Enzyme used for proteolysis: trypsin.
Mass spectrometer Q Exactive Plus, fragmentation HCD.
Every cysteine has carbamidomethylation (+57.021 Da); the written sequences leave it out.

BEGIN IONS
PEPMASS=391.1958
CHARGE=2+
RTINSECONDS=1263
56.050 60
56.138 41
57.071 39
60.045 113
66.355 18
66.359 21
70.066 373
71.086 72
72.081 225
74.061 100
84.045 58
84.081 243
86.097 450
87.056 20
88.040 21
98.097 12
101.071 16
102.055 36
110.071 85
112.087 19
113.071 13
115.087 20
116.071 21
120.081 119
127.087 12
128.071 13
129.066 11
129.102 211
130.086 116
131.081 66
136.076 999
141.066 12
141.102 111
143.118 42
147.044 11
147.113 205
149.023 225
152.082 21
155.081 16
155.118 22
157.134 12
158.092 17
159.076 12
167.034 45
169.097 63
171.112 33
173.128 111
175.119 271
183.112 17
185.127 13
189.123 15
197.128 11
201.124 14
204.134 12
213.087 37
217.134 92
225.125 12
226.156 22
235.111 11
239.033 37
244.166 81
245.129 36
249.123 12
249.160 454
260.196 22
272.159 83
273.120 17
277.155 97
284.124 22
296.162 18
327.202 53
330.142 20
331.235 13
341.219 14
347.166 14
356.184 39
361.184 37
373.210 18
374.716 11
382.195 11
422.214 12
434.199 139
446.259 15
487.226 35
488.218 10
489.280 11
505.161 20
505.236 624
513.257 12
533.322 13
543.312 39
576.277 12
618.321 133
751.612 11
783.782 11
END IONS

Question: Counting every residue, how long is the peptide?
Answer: 7 residues in total.

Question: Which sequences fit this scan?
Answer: YLASGDR (prob. 98%)

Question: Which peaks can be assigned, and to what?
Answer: imm(Y) 136.076, y5 505.236, a2 249.160, imm(L/I) 86.097, y1 175.119, y4 434.199, y6 618.321, imm(S) 60.045, b2 277.155, internal LAS 272.159, internal AS-CO 131.081, y5-H2O 487.226, imm(D) 88.040, y3-NH3 330.142, imm(R-NH3) 112.087, y1-NH3 158.092, y2-NH3 273.120, y3 347.166, internal LA 185.127, internal AS 159.076, internal AS-H2O 141.066, internal LA-CO 157.134

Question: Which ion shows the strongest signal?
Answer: The peak at m/z 136.076 belongs to imm(Y), i.e. the immonium ion of tyrosine.

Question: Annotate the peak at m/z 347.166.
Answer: m/z: 347.166 | Ion: y3 | Description: the last 3 residues (GDR), charge 1+